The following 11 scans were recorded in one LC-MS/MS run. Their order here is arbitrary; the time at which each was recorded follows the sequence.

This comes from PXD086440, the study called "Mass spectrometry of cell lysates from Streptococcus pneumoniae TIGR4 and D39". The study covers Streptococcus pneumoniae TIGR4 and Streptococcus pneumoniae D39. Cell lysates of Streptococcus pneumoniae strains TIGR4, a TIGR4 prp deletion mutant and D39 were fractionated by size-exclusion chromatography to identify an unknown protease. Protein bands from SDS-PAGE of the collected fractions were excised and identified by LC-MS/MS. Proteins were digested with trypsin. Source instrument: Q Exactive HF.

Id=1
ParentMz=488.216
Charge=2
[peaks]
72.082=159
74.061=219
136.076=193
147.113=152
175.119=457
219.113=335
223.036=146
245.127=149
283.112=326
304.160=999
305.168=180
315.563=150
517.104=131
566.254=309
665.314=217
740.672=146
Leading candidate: M[Oxidation]YVFDER (confidence 99%)
Fragment matches:
72.082: V immonium
136.076: Y immonium
175.119: y1
283.112: a2
304.160: y2
566.254: y4
665.314: y5
Recorded at 50.2 min

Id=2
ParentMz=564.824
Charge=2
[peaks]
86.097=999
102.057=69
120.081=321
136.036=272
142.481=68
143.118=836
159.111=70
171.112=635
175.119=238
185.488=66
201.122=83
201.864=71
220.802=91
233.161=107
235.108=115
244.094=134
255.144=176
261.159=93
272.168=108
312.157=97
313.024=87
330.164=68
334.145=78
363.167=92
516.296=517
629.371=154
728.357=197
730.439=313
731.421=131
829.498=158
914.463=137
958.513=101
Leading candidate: GIEVTLPFPR (confidence 99%)
Fragment matches:
86.097: L/I immonium
120.081: F immonium
143.118: a2
171.112: b2
175.119: y1
201.122: int(VT)
255.144: y2-NH3
272.168: y2
312.157: int(EVT-H2O)
330.164: int(EVT)
516.296: y4
629.371: y5
730.439: y6
829.498: y7
Recorded at 74.3 min

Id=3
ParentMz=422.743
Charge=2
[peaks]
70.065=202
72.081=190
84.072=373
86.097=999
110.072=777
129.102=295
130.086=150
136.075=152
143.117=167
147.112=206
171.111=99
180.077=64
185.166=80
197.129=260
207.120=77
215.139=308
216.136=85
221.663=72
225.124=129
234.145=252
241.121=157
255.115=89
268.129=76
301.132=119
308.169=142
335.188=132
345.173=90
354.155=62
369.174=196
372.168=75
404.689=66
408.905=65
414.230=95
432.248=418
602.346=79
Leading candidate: ELGLPTSK (confidence 99%)
Fragment matches:
70.065: P immonium
86.097: L/I immonium
129.102: y1-H2O
130.086: y1-NH3
143.117: int(LG-CO)
147.112: y1
171.111: int(LG)
215.139: a2
216.136: y2-H2O
225.124: b2-H2O
234.145: y2
335.188: y3
414.230: precursor-NH3++
432.248: y4
602.346: y6
Recorded at 47.6 min

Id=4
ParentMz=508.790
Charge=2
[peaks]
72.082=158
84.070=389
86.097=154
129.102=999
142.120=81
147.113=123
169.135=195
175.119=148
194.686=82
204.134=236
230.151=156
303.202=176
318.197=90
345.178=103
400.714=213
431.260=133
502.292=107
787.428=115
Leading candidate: TKDAVAGAVGK (confidence 99%)
Fragment matches:
72.082: V immonium
129.102: y1-H2O
147.113: y1
204.134: y2
230.151: b2
303.202: y3
345.178: b3
431.260: y5
502.292: y6
787.428: y9
Recorded at 35.3 min

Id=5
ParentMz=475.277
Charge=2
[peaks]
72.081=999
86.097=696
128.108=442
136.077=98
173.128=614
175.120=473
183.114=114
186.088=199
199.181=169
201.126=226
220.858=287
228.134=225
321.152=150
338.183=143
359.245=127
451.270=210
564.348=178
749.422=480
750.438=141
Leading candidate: VTGQILYR (confidence 99%)
Fragment matches:
72.081: V immonium
86.097: L/I immonium
136.077: Y immonium
173.128: a2
175.120: y1
183.114: b2-H2O
186.088: int(GQ)
201.126: b2
321.152: y2-NH3
338.183: y2
451.270: y3
564.348: y4
749.422: y6
Recorded at 49.8 min

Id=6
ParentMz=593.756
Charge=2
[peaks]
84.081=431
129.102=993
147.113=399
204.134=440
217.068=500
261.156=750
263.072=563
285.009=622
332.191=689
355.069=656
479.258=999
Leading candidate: M[Oxidation]DSDDKFAGGK (confidence 99%)
Fragment matches:
84.081: K-NH3 immonium
129.102: y1-H2O
147.113: y1
204.134: y2
261.156: y3
263.072: b2
332.191: y4
479.258: y5
Recorded at 33.5 min

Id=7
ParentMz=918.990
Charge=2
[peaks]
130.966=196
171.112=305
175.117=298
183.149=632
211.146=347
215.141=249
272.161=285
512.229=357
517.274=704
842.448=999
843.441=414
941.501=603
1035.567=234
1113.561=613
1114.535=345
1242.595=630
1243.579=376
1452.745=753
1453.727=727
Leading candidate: LGLTPIEGDVPIDNLDR (confidence 99%)
Fragment matches:
171.112: b2
175.117: y1
183.149: int(PI-CO)
211.146: int(PI)
215.141: int(LT)
272.161: int(GLT)
517.274: y4
842.448: y7
941.501: y8
1113.561: y10
1242.595: y11
1452.745: y13
Recorded at 75.3 min

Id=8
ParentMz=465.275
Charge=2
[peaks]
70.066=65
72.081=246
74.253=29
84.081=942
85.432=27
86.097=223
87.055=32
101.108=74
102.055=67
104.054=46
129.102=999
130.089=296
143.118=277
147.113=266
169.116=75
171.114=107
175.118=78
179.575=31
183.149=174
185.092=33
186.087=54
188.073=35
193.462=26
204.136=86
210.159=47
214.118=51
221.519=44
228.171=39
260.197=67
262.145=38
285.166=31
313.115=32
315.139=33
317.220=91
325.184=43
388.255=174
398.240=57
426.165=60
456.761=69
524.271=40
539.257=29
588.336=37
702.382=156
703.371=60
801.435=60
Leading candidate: KVNAEAGLK (confidence 99%)
Fragment matches:
72.081: V immonium
84.081: K-NH3 immonium
86.097: L/I immonium
87.055: N immonium
101.108: a1
102.055: E immonium
129.102: y1-H2O
147.113: y1
210.159: b2-H2O
228.171: b2
260.197: y2
317.220: y3
325.184: b3-NH3
388.255: y4
456.761: precursor-NH3++
588.336: y6
702.382: y7
Recorded at 35.4 min

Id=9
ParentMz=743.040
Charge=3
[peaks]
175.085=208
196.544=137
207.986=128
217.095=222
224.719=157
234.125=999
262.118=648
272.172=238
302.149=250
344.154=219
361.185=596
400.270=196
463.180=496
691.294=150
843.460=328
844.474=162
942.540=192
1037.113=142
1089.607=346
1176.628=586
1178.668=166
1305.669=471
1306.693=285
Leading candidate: NFVPSYDVESFVNSIEKPR (confidence 99%)
Fragment matches:
234.125: a2
262.118: b2
272.172: y2
344.154: b3-NH3
361.185: b3
400.270: y3
463.180: int(PSYD)
691.294: int(PSYDVE)
843.460: y7
942.540: y8
1089.607: y9
1176.628: y10
1305.669: y11
Recorded at 86.8 min

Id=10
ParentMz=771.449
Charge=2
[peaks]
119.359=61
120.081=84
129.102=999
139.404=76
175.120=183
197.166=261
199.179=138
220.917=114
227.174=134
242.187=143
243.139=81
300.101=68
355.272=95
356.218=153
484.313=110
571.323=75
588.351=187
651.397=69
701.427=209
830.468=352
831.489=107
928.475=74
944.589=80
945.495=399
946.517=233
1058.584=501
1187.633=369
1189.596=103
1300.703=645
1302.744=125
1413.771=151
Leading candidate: KLLELDEIQTAIR (confidence 99%)
Fragment matches:
175.120: y1
199.179: int(LL-CO)
227.174: int(LL)
242.187: b2
355.272: b3
356.218: int(LLE)
484.313: b4
571.323: y5-NH3
588.351: y5
701.427: y6
830.468: y7
928.475: y8-NH3
945.495: y8
1058.584: y9
1187.633: y10
1300.703: y11
1413.771: y12
Recorded at 72.6 min

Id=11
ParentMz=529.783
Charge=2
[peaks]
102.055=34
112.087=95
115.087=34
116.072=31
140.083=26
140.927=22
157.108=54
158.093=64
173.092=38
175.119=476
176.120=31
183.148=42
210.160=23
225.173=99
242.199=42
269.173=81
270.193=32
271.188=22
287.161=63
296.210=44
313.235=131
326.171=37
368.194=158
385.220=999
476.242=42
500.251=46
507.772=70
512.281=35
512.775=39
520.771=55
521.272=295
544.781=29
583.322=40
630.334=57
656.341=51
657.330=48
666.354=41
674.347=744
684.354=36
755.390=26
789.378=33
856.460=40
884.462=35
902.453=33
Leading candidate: RIDPTTAER (confidence 99%)
Fragment matches:
102.055: E immonium
112.087: R-NH3 immonium
157.108: y1-H2O
158.093: y1-NH3
173.092: int(TA)
175.119: y1
242.199: a2
270.193: b2
326.171: int(IDP)
368.194: b3-NH3
385.220: b3
476.242: y4
520.771: precursor-H2O++
521.272: precursor-NH3++
583.322: b5
656.341: y6-H2O
657.330: y6-NH3
666.354: b6-H2O
674.347: y6
755.390: b7
789.378: y7
884.462: b8
902.453: y8
Recorded at 24.4 min